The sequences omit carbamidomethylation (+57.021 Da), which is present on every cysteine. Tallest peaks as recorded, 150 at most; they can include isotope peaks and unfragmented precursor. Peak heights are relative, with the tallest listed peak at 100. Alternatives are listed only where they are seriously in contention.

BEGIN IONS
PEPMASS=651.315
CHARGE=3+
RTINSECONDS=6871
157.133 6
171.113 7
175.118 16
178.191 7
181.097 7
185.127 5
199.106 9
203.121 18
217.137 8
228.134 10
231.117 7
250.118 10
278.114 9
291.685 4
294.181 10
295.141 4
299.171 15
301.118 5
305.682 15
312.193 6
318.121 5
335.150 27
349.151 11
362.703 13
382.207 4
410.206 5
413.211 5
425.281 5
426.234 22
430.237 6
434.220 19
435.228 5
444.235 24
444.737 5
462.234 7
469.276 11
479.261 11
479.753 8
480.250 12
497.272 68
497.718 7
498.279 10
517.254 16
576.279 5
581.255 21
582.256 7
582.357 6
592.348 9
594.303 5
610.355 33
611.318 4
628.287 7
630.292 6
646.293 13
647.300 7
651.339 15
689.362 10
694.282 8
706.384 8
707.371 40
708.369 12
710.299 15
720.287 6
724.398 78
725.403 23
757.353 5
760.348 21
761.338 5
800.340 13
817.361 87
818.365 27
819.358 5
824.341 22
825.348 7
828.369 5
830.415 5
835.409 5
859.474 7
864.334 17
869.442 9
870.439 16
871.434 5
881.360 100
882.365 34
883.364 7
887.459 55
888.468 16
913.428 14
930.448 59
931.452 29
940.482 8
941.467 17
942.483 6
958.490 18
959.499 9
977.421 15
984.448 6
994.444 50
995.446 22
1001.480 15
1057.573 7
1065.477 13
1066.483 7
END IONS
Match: PTINAINYALGNEM(+15.99)VCR
Probability correct: 99%
Mods: oxidation on M14
Share of listed intensity explained: 80%
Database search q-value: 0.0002
From protein: RPE-retinal G protein-coupled receptor (RGR, P47804)
Organism: Homo sapiens
Measured neutral mass: 1950.923 Da
Specificity: one end was not made by the enzyme
Residues the ladder does not order: P1-T2
Labelled peaks:
* 157.13 = internal AI-CO
* 171.11 = a2
* 175.12 = y1
* 181.10 = b2-H2O
* 185.13 = internal AI
* 199.11 = b2
* 228.13 = internal IN
* 250.12 = internal NY-CO
* 278.11 = internal NY
* 294.18 = b3-H2O
* 299.17 = internal INA
* 312.19 = b3
* 318.12 = y2-NH3
* 335.15 = y2
* 349.15 = internal NYA
* 413.21 = internal NAIN
* 426.23 = b4
* 434.22 = y3
* 462.23 = internal AINY
* 469.28 = a5
* 479.26 = b5-H2O
* 480.25 = b5-NH3
* 497.27 = b5
* 497.72 = y8(2+)
* 498.28 = b5+i
* 517.25 = y4-CH4SO
* 581.26 = y4
* 582.26 = y4+i
* 582.36 = a6
* 592.35 = b6-H2O
* 610.36 = b6
* 646.29 = y5-CH4SO
* 647.30 = y5-CH4SO+i
* 706.38 = b7-H2O
* 707.37 = b7-NH3
* 708.37 = b7-NH3+i
* 710.30 = y5
* 724.40 = b7
* 725.40 = b7+i
* 817.36 = y7-CH4SO
* 818.37 = y7-CH4SO+i
* 824.34 = y6
* 825.35 = y6+i
* 864.33 = y7-NH3
* 869.44 = b8-H2O
* 870.44 = b8-NH3
* 881.36 = y7
* 882.37 = y7+i
* 883.36 = y7+2i
* 887.46 = b8
* 888.47 = b8+i
* 930.45 = y8-CH4SO
* 931.45 = y8-CH4SO+i
* 940.48 = b9-H2O
* 941.47 = b9-NH3
* 958.49 = b9
* 959.50 = b9+i
* 977.42 = y8-NH3
* 994.44 = y8
* 995.45 = y8+i
* 1001.48 = y9-CH4SO
* 1065.48 = y9
* 1066.48 = y9+i

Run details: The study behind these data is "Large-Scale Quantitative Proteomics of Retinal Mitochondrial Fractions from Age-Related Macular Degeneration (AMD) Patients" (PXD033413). Taxon: Homo sapiens. Digested with trypsin. Mass spectrometer: Orbitrap Fusion Lumos.